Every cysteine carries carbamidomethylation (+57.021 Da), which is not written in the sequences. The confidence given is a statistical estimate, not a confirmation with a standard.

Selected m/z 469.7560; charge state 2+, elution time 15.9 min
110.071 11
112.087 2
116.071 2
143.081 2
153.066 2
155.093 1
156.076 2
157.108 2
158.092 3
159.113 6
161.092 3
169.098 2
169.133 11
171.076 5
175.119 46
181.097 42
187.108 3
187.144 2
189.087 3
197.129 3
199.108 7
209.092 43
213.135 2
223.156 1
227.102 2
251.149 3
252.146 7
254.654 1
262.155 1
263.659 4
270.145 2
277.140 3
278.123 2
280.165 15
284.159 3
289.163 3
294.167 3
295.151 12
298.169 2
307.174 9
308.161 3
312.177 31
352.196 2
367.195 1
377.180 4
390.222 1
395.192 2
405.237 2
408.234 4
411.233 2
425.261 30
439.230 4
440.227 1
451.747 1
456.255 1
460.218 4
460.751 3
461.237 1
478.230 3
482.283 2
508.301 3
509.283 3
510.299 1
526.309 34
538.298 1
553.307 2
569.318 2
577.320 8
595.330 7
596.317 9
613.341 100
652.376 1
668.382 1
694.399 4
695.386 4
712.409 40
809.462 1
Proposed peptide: EPVSTLHR, 99%
Mods: none
Matched intensity: 79%
Bond coverage: 7 of 7
Neutral mass: 937.497 Da
Stretches of unproven order: none
Explained peaks:
mz,ion
175.119,y1
312.177,y2
425.261,y3
526.309,y4
263.659,y4^2+
613.341,y5
307.174,y5^2+
712.409,y6
809.462,y7
405.237,y7^2+
227.102,b2
157.108,y1-18
158.092,y1-17
294.167,y2-18
295.151,y2-17
408.234,y3-17
508.301,y4-18
509.283,y4-17
254.654,y4-18^2+
595.330,y5-18
596.317,y5-17
298.169,y5-18^2+
694.399,y6-18
695.386,y6-17
209.092,b2-18
308.161,b3-18
395.192,b4-18
199.108,a2
460.751,precursor-18^2+
159.113,internal VS-28
161.092,internal ST-28
169.098,internal VS-18
169.133,internal PV-28
171.076,internal ST-18
187.108,internal VS
189.087,internal ST
197.129,internal PV
223.156,internal LH-28
251.149,internal LH
284.159,internal PVS
352.196,internal TLH
439.230,internal STLH
110.071,imm. H
112.087,imm. R-17

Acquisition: Conditions of this sample: run type: standard. MS2 fragmentation method: HCD. Origin: chemical peptide synthesis.